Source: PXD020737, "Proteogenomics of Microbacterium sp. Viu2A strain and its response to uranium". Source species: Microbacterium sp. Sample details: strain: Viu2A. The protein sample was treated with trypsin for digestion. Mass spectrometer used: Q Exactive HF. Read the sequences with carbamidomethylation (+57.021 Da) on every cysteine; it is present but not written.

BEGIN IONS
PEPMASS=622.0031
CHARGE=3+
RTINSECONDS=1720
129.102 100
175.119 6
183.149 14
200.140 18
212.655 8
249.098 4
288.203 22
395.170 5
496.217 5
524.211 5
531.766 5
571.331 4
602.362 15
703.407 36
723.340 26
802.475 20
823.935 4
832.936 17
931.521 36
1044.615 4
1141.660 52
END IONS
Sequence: AKEEQHPIEVTGKELR (secure, 99%)
Modifications: none; Molecular formula: C80H134N24O27; Error: +1.3 ppm; Explained intensity: 68%; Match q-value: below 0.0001; Protein: Ketol-acid reductoisomerase (ilvC, A0ACD4B1R5); Observed mass: 1862.987 Da
Matched peaks: 175.12 y1 | 200.14 b2 | 288.20 y2 | 395.17 int EQH | 524.21 int EEQH | 531.77 b9++ | 571.33 y10++ | 602.36 y5 | 703.41 y6 | 723.34 b6 | 802.48 y7 | 823.94 y14-H2O++ | 832.94 y14++ | 931.52 y8 | 1044.62 y9 | 1141.66 y10